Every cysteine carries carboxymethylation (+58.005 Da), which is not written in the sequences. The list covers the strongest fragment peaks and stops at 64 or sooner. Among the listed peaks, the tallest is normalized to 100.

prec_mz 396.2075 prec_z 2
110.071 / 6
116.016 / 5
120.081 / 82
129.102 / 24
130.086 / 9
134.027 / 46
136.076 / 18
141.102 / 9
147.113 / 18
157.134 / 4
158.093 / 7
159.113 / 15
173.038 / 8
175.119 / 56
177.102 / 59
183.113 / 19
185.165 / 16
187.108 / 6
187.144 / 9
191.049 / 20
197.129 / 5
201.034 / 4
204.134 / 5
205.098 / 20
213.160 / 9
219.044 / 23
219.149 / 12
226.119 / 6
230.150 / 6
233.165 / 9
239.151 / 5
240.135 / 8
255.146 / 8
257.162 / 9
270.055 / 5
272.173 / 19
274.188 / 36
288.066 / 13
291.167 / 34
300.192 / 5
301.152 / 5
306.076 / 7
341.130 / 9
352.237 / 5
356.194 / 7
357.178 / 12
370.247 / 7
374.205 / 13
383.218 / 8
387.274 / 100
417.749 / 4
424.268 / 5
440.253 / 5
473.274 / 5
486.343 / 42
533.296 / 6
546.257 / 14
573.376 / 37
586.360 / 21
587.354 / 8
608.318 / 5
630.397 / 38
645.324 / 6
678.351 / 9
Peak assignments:
175.119,y1 +R
274.188,y2 +V
387.274,y3 +L
486.343,y4 +V
573.376,y5 +S
630.397,y6 +G
219.044,b2 +CG
306.076,b3 +S
158.093,y1-NH3
257.162,y2-NH3
370.247,y3-NH3
201.034,b2-H2O
288.066,b3-H2O
134.027,a1
191.049,a2
159.113,int. SV-CO
185.165,int. VL-CO
187.108,int. SV
213.160,int. VL
300.192,int. SVL
Sequences that fit:
1. CGSVLVR - secure
Modifications: only the fixed ones
Elemental formula: C32H58N10O11S
Calculated monoisotopic mass: 790.4007 Da
Precursor mass error: -0.3 ppm
Intensity explained: 47%
Backbone bonds with an ion: 6 of 6
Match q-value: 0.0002
Neutral mass: 790.400 Da

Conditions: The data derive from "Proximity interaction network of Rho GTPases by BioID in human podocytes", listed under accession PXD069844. Biological source: Homo sapiens. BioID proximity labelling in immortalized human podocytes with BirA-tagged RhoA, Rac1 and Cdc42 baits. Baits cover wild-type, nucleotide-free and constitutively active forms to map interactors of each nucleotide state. Recorded for this sample: material: immortalized podocytes, streptavidin pulldown; treatment: BioID bait Rac1; genotype: nucleotide-free mutant. Proteolysis: trypsin. Analysis was carried out on Orbitrap Fusion.